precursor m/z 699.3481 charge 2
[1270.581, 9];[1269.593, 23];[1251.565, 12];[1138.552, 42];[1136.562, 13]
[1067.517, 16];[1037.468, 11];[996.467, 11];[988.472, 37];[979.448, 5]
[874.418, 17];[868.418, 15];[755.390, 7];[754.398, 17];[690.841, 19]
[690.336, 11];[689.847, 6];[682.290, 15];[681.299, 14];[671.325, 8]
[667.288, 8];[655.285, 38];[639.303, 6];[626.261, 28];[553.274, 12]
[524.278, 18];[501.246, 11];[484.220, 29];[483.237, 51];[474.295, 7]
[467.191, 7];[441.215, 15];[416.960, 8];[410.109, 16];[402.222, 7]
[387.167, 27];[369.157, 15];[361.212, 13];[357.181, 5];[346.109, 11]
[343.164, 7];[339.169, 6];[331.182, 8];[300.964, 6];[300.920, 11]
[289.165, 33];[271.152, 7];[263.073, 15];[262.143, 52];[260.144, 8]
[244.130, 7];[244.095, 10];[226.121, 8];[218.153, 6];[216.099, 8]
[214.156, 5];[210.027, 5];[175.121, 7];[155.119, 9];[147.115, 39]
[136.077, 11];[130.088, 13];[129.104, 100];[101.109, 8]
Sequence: KMAAQTQDYVDK
Match probability: 0.99
Runners-up: none
Formula: C59H96N16O21S
Calculated mass: 1396.6657 Da
Precursor mass error: +11.4 ppm
Share of listed intensity explained: 47%
Bond coverage: 10 of 11
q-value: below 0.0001
Protein: LTA synthase family protein (KII88_01735, A0AB35FXG1)
Position in protein: 619-630
Protein's organism: Leuconostoc gelidum
Order taken from the database: T6-Q7
Matched peaks: 101.109 a1; 129.104 y1-H2O; 130.088 y1-NH3; 136.077 imm(Y); 147.115 y1; 244.130 y2-H2O; 260.144 b2; 262.143 y2; 331.182 b3; 361.212 y3; 402.222 b4; 524.278 y4; 639.303 y5; 690.336 p-H2O^2; 690.841 p-NH3^2; 868.418 y7; 874.418 b8; 979.448 y8-NH3; 996.467 y8; 1037.468 b9; 1067.517 y9; 1136.562 b10; 1138.552 y10; 1251.565 b11; 1269.593 y11

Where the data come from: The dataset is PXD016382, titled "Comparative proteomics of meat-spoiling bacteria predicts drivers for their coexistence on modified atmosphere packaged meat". Sample details: material: bacterial cells; medium: meat simulation medium; time: exponential growth phase. The digest was prepared with trypsin. The fragmentation method was HCD, and the measurements were made on Q Exactive HF-X.